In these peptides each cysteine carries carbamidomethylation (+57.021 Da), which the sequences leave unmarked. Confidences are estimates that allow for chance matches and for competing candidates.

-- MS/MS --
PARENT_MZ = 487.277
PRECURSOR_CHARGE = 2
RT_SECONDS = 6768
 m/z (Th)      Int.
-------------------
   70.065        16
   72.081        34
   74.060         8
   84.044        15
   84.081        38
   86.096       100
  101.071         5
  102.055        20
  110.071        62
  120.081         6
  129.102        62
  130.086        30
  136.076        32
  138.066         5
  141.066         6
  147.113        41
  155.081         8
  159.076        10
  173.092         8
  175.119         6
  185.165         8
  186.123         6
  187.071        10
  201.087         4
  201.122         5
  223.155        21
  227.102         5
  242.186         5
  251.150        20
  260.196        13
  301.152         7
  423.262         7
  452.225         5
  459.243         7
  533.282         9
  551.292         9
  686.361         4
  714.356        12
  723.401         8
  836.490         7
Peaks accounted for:
mz,ion
147.113,y1 +K
260.196,y2 +L
423.262,y3 +Y
723.401,y6 +NSV
836.490,y7 +L
251.150,b2 +HL
452.225,b4 +NS
551.292,b5 +V
714.356,b6 +Y
129.102,y1-H2O
130.086,y1-NH3
242.186,y2-H2O
533.282,b5-H2O
223.155,a2
686.361,a6
301.152,int NSV
72.081,imm V
84.081,imm K-NH3
86.096,imm L/I
110.071,imm H
136.076,imm Y
Peptide: HLNSVYLK (almost certain)
PTMs: none; Bond coverage: 6 of 7; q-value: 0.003; From protein: CUB and zona pellucida-like domain-containing protein 1 (Cuzd1, P70412); Location: 490-497; Observed mass: 972.539 Da; Residues the ladder does not order: N3-S4

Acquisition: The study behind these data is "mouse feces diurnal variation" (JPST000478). Biological source: Mus musculus. Fecal metaproteome; shotgun LC-MS/MS on a Q Exactive. Sample conditions: material: feces. The sample was digested using trypsin. Data were collected on Q Exactive.